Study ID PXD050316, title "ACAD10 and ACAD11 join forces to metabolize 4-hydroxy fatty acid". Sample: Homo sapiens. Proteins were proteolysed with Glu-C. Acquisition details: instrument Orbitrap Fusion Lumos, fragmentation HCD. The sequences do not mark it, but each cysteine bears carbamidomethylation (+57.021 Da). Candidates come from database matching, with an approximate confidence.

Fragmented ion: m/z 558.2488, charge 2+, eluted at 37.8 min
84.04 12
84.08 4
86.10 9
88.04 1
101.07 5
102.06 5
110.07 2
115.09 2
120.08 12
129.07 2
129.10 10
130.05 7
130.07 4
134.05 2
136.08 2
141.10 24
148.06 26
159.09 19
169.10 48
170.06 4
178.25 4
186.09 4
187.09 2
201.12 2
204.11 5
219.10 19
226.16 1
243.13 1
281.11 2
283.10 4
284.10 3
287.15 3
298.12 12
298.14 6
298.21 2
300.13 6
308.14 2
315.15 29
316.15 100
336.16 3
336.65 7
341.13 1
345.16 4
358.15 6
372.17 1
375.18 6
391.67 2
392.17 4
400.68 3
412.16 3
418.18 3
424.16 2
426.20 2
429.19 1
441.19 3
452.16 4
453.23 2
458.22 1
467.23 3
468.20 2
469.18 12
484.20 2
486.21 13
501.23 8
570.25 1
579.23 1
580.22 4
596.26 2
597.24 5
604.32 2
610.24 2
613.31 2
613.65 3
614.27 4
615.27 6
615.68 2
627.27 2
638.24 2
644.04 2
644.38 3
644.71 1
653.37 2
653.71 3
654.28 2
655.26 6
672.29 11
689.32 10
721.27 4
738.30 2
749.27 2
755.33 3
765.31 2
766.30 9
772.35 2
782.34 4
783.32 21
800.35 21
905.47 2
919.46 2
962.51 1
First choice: WQWNGQPAE
How sure: almost certain, 99%
Formula: C51H66N14O15
Calculated monoisotopic mass: 1114.4832 Da
Mass error: -0.1 ppm
Bond coverage: 7 of 8
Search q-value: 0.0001
Observed mass: 1114.483 Da
Residues the ladder does not order: W1-Q2
Ions assigned: y3 (316.15) | internal-PA (169.10) | b2 (315.15) | y1 (148.06) | internal-PA-CO (141.10) | b6-NH3 (783.32) | b6 (800.35) | immonium W (159.09) | y2 (219.10) | internal-QWNG (486.21) | b2-NH3 (298.12) | immonium E-H2O (84.04) | b5 (672.29) | b3 (501.23) | y1-H2O (130.05) | y3-H2O (298.14) | b4 (615.27) | b5-NH3 (655.26) | internal-NGQ (300.13) | internal-WNG (358.15) | immonium E (102.06) | immonium Q (101.07) | b6-H2O (782.34) | internal-GQ (186.09) | a2 (287.15) | a6 (772.35) | b3-NH3 (484.20) | b5-H2O (654.28) | y4-H2O (426.20) | internal-QWN (429.19)